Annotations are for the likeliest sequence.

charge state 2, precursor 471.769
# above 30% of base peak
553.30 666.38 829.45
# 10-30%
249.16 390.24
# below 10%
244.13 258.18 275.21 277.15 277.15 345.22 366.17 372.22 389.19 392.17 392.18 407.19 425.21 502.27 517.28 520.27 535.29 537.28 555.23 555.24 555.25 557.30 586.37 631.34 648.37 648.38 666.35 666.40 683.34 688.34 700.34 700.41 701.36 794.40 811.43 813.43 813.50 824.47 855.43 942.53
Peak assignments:
275.21: y2
666.38: y5
829.45: y6
277.15: b2
390.24: b3
553.30: b4
258.18: y2-NH3
648.38: y5-H2O
811.43: y6-H2O
372.22: b3-H2O
535.29: b4-H2O
249.16: a2
244.13: internal DK
392.18: internal LYD
407.19: internal YDK
520.27: internal LYDK
555.24: internal YLYD
Proposed sequence: IYLYDKK
P(correct): 98%
PTMs: none; Bonds covered: 5 of 6; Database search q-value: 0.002; Precursor neutral mass: 941.523 Da; Specificity: one end was not made by the enzyme

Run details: The sample was sourced from Chryseobacterium nematophagum. The sample: material: culture supernatant (secreted proteins); genotype: wild type; time: overnight culture; extract: TCA precipitation. The digest was prepared with trypsin. The data come from timsTOF HT.